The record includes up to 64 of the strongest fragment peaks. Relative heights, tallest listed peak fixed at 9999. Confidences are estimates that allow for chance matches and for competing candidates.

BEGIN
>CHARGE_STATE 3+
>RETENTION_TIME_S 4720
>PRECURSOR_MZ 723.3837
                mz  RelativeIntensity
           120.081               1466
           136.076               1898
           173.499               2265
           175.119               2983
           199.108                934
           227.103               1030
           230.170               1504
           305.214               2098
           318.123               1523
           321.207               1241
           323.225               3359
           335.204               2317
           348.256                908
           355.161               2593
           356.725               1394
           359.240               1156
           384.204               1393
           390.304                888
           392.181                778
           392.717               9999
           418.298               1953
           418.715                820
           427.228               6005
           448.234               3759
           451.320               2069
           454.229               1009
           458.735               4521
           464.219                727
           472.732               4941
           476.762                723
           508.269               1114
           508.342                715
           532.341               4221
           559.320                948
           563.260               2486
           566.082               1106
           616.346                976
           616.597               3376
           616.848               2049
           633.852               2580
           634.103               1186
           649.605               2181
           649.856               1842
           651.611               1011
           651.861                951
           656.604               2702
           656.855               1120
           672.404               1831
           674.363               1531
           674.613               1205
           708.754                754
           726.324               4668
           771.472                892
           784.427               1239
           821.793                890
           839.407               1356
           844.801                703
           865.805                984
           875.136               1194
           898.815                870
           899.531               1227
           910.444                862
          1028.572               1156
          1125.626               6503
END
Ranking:
  (tmtpro)-INHDC(cam)VPEQVIAEAIR (prob. 99%)
Modified residues: a TMTpro tag on the N-terminus and carbamidomethylation on C5
Mass error: -4.0 ppm
Backbone bonds with an ion: 13 of 15
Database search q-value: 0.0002
From protein: Phosphatidylinositol 4,5-bisphosphate 3-kinase catalytic subunit alpha isoform (Pik3ca, A0A0G2K344)
Residues: 211-226
Organism: Rattus norvegicus
Order not fixed by the main ion series: A12-E13, A14-I15
Interpreted peaks: b4^2+ 392.717 | y10 1125.626 | b5^2+ 472.732 | b2 532.341 | y1 175.119 | internal-PEQ 355.161 | b3^2+ 335.204 | tag ion 305.214 | b1 418.298 | y6 672.404 | b4-NH3^2+ 384.204 | b4 784.427 | y8 899.531 | y3 359.240 | y9 1028.572 | internal-VPEQ 454.229 | y5 559.320 | y7 771.472 | a1 390.304 | b5-NH3^2+ 464.219

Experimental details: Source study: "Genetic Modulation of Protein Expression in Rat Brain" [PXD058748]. Sample from Rattus norvegicus. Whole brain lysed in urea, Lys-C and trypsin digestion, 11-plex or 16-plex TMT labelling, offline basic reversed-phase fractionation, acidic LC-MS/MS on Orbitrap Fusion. Conditions of this sample: material: whole brain. Proteolysis: trypsin. Acquisition: HCD on Orbitrap Fusion.